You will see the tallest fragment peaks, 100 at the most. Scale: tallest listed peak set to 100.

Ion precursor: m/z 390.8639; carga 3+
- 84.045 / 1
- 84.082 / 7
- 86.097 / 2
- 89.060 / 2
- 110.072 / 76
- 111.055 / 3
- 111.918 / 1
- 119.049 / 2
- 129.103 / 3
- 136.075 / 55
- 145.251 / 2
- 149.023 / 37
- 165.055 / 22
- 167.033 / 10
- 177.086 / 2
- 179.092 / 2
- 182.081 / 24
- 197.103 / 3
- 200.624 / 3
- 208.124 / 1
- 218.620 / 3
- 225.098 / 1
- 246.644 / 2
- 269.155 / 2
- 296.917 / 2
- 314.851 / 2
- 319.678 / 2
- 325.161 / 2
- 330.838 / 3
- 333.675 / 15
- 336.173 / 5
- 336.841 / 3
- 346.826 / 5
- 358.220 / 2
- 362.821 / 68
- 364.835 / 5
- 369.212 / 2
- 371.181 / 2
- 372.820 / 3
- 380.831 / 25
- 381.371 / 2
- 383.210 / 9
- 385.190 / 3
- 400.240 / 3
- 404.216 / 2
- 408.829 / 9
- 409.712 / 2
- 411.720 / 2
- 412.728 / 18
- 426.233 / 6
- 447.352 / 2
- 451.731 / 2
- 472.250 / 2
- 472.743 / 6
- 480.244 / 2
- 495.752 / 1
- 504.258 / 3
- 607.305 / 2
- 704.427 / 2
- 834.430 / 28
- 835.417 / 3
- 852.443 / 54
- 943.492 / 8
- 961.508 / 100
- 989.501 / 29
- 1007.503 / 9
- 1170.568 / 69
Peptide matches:
* RSRHEVSHY: secure
Calculated mass: 1169.5690 Da | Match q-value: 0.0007 | Observed mass: 1169.570 Da
Ions assigned:
mz,ion
182.081,y1
400.240,b3
200.624,b3++
269.155,b4++
333.675,b5++
383.210,b6++
852.443,b7
989.501,b8
325.161,b5-NH3++
834.430,b7-H2O
835.417,b7-NH3
961.508,a8
385.190,prec-NH3+++
1170.568,prec
84.045,imm E-H2O
110.072,imm H
136.075,imm Y

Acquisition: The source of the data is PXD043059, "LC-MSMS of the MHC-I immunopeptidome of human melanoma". The sample under study is from Homo sapiens. Conditions of this sample: extract: MHC class I immunoprecipitated peptides. The peptides were analyzed without enzymatic digestion. Mass spectrometer used: orbitrap.